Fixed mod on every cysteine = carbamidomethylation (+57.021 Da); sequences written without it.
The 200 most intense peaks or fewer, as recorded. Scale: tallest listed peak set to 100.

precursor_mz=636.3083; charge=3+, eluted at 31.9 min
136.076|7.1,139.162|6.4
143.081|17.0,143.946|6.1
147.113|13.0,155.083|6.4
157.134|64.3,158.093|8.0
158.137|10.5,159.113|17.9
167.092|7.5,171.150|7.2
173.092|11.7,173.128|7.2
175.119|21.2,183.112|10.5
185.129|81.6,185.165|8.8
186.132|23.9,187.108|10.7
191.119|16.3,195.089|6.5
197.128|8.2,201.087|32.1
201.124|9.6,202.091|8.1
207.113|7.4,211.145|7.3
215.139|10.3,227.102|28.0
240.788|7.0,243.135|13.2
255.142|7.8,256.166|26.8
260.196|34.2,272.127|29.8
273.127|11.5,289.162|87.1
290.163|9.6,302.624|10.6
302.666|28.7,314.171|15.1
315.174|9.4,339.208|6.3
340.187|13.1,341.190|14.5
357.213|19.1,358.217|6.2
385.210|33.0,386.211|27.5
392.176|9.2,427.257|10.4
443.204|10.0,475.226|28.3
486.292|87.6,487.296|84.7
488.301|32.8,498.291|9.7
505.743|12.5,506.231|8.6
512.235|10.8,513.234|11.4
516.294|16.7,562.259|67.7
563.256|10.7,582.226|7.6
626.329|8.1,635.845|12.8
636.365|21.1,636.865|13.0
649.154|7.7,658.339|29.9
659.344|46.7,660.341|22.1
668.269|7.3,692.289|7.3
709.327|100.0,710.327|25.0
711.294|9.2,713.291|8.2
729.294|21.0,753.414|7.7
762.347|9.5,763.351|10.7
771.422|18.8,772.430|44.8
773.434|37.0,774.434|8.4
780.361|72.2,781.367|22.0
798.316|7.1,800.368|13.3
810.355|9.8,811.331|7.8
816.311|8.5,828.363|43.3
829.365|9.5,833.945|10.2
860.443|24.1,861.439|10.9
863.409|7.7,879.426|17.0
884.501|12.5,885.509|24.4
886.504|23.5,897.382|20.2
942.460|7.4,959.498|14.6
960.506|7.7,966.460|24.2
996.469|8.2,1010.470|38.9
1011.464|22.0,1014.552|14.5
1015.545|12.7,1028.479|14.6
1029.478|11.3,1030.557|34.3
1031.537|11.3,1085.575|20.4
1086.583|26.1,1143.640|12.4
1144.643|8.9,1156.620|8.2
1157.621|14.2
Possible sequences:
#1 FTGHNGDVLSVAFSADNR | 99%
Modifications: none
Calculated monoisotopic mass: 1905.8969 Da
Mass error: +3.2 ppm
Intensity explained: 28%
Bond coverage: 11 of 17
Taxon: Echinococcus multilocularis
Order not fixed by the main ion series: F1-H4, N5-D7, A15-D16
Explained peaks:
* 158.093 = y1-NH3
* 175.119 = y1
* 289.162 = y2
* 290.163 = y2 isotope
* 443.204 = b4
* 475.226 = y4
* 505.743 = b10-H2O^2+
* 506.231 = b10-NH3^2+
* 562.259 = y5
* 709.327 = y6
* 710.327 = y6 isotope
* 729.294 = b7
* 762.347 = y7-H2O
* 780.361 = y7
* 781.367 = y7 isotope
* 800.368 = a8
* 810.355 = b8-H2O
* 811.331 = b8-NH3
* 828.363 = b8
* 829.365 = b8 isotope
* 879.426 = y8
* 966.460 = y9
* 1010.470 = b10-H2O
* 1028.479 = b10
* 1029.478 = b10 isotope
Probably co-isolated: IAAEILGDPELK (2+), giving y1 147.113, b2 185.129, b3 256.166, y2 260.196, b4 385.210, y4 486.292, b5 498.291, y6 658.339, y7 771.422

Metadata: Sample species: Echinococcus multilocularis. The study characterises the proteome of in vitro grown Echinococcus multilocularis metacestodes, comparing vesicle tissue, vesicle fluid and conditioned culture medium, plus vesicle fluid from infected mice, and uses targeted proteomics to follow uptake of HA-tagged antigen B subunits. The sample: material: metacestode vesicle tissue; method: nanoLC C18, Q Exactive, data-dependent label-free. The protein sample was treated with trypsin for digestion. Spectra were acquired by HCD fragmentation.